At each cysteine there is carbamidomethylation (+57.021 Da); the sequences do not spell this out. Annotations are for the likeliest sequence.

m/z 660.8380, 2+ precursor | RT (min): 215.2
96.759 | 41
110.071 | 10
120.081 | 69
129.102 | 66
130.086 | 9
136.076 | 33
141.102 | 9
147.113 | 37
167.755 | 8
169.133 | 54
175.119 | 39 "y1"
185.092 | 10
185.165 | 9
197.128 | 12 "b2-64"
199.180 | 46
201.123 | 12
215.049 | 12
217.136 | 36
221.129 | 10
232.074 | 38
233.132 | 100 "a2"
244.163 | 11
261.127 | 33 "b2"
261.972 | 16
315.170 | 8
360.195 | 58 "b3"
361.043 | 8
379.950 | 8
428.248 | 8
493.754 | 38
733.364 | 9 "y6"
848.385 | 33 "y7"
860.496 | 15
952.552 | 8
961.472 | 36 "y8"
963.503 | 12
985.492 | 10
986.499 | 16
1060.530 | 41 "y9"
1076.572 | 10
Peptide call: M[+15.9949]IVIDDVACLR
How sure: 0.99
Modified residues: oxidation on M1 | Theoretical neutral mass: 1319.6577 Da | Matched intensity: 35% | Bonds covered: 5 of 10 | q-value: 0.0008 | Residues the ladder does not order: M1-I2, D6-L10

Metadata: Sample organism: Trichoplax sp. H2. Sample details: material: whole animals. Proteolysis was carried out with trypsin. Mass spectrometer Q Exactive, fragmentation HCD.